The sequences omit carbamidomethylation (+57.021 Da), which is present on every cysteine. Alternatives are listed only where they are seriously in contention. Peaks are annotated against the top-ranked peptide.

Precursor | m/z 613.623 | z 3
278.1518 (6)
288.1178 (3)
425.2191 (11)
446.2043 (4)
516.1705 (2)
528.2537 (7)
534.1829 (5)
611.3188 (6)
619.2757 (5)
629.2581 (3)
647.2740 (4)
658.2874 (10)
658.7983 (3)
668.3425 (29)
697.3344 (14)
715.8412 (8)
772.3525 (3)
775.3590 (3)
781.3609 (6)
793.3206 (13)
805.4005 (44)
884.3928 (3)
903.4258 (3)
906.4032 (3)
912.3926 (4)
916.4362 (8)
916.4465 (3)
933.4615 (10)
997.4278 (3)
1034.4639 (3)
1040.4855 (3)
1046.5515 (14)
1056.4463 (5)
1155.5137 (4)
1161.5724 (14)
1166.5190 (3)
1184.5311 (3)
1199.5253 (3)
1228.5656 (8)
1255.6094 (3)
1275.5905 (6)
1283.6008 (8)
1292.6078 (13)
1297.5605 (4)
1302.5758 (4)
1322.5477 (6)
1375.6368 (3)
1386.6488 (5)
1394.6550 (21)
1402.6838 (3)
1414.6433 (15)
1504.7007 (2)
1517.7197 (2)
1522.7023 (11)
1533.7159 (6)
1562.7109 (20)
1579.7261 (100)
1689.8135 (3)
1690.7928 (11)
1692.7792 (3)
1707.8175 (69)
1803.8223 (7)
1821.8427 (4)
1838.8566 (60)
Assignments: y2 +MK at 278.1518, y3 +F at 425.2191, y5 +SV at 611.3188, y6 +G at 668.3425, y7 +H at 805.4005, y8 +Q at 933.4615, y9 +L at 1046.5515, y10 +D at 1161.5724, y11 +M at 1292.6078, y12(2+) +T at 697.3344, y13 +E at 1522.7023, y14 +G at 1579.7261, y15 +K at 1707.8175, b4 at 446.2043, b7 +TMD at 793.3206, b8 +L at 906.4032, b9 +Q at 1034.4639, b12(2+) +HGS at 658.2874, b13 +V at 1414.6433, b14(2+) +F at 781.3609, y8-17 at 916.4362, y11-17 at 1275.5905, y12-18 at 1375.6368, y13-18 at 1504.7007, y14-17 at 1562.7109, y15-18 at 1689.8135, y15-17 at 1690.7928, b12-18 at 1297.5605, b14-18(2+) at 772.3525, a13 at 1386.6488, prec at 1838.8566, internal GET at 288.1178
Potential peptides: {"MKGETMDLQHGSVFMK": 0.99}
Molecular formula: C78H127N21O24S3; Intensity explained: 77%; Backbone bonds with an ion: 14 of 15; Source protein: L-lactate dehydrogenase (Ldhal6b, Q8BVP2); Measured neutral mass: 1837.847 Da; Residues the ladder does not order: M15-K16

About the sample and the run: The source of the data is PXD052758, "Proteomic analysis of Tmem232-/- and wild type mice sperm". The sample was prepared from Mus musculus. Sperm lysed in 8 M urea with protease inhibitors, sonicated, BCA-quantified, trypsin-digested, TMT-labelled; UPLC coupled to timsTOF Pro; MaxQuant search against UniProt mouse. The protein sample was treated with trypsin for digestion. Instrument used: timsTOF Pro. Fragment m/z values are singly charged equivalents where a charge could be assigned, and as recorded otherwise.